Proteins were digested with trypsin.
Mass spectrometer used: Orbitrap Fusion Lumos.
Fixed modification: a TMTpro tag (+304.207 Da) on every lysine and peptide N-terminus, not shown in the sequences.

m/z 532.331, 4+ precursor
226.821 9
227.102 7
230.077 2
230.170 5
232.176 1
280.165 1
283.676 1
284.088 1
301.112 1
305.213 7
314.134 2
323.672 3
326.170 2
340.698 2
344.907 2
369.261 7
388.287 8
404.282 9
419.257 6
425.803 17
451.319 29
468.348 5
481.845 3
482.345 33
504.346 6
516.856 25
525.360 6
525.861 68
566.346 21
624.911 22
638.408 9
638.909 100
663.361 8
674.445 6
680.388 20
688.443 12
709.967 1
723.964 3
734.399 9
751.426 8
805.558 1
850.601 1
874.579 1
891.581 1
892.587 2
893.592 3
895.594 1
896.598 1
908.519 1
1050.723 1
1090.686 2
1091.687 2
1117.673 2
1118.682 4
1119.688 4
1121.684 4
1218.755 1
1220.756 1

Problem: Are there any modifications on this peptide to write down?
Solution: No, none.

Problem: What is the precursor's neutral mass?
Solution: 2125.295 Da [(m/z − 1.00728) × 4].

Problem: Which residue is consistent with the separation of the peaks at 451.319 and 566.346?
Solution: The residue mass of aspartate (D) is 115.027, which matches the gap of 115.027.

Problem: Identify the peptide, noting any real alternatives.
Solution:
#1 KLLSPEVANDK (prob. 0.99)

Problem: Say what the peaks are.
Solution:
* 227.10 = internal-PE
* 230.08 = internal-ND
* 283.68 = y2++
* 301.11 = internal-AND
* 305.21 = tag ion
* 314.13 = internal-SPE
* 326.17 = internal-PEV
* 340.70 = y3++
* 369.26 = b1++
* 425.80 = b2++
* 451.32 = y1
* 482.35 = b3++
* 516.86 = b4-H2O++
* 525.86 = b4++
* 566.35 = y2
* 638.91 = b6++
* 663.36 = y3-NH3
* 680.39 = y3
* 688.44 = b7++
* 723.96 = b8++
* 734.40 = y4-NH3
* 751.43 = y4
* 850.60 = b2
* 1050.72 = b4

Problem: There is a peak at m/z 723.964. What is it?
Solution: Peak m/z 723.964 -> b8++: the first 8 residues (KLLSPEVA), charge 2+.

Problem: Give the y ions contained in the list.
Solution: y1, y2, y3 and y4.